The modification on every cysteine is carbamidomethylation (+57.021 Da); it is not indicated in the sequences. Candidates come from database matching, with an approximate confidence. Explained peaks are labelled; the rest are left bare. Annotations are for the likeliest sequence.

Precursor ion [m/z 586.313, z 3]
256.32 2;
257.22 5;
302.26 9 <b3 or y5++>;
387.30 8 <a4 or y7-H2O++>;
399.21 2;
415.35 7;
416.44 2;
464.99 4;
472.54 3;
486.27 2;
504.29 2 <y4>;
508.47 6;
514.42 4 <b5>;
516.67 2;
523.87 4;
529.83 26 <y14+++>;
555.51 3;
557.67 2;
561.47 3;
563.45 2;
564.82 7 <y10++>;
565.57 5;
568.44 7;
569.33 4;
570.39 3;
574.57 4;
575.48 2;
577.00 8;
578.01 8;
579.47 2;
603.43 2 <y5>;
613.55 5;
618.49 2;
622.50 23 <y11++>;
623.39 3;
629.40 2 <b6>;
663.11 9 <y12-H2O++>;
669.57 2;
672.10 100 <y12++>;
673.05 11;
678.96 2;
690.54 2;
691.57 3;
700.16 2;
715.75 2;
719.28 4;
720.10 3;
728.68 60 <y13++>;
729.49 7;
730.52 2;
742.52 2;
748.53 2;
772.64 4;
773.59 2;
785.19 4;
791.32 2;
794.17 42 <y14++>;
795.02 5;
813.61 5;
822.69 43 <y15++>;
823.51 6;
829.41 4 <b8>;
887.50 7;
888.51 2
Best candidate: LGMIVDLSHTSVQTQK - high, 99%
Mods: none
Chemical formula: C75H129N21O25S
Monoisotopic mass: 1755.9189 Da
Share of listed intensity explained: 66%
Bonds covered: 9 of 15
Residues whose order the peaks leave open: L7-S8, H9-S11, Q13-K16

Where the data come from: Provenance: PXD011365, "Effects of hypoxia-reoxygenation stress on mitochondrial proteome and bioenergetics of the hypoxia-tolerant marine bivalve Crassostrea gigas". The sample comes from Magallana gigas. Sample conditions: material: gill mitochondria; extract: phosphoprotein-enriched mitochondrial proteins. Proteolysis: trypsin. Low-resolution MS/MS; allow 0.5 m/z on fragment masses.